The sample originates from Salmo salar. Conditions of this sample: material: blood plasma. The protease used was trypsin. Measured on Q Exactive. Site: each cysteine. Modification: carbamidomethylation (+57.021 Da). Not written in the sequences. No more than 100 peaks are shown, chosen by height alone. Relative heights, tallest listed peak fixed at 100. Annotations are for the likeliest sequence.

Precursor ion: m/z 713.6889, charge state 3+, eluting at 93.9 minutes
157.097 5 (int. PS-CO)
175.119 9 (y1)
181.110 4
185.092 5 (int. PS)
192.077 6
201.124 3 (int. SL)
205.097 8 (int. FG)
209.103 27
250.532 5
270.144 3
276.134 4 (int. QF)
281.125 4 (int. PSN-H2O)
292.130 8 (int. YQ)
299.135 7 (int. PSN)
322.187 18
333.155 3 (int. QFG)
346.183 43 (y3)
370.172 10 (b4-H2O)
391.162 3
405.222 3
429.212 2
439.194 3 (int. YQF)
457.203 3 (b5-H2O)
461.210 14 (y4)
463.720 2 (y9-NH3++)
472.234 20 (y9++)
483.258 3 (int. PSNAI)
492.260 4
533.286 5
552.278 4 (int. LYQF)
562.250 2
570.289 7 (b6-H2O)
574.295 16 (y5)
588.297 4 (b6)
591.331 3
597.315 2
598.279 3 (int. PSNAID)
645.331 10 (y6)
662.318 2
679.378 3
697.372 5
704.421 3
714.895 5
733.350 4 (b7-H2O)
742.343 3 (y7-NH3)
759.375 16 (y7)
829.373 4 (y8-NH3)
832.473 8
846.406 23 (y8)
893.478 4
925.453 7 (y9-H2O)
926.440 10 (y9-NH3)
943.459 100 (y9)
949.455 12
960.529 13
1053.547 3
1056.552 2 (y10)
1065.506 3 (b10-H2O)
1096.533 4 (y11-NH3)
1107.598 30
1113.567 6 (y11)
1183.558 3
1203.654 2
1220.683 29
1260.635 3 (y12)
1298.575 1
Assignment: ATQSSLYQFGIPSNAIDGNR (very high)
Mods: none
Molecular formula: C92H143N27O32
Mass error: +2.6 ppm
Intensity explained: 64%
Cleavages seen: 12 of 19
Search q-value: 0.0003
From protein: Uncharacterized protein isoform X1 (LOC106581124, A0ABM3DIW4)
Protein's organism: Salmo salar
Precursor neutral mass: 2138.045 Da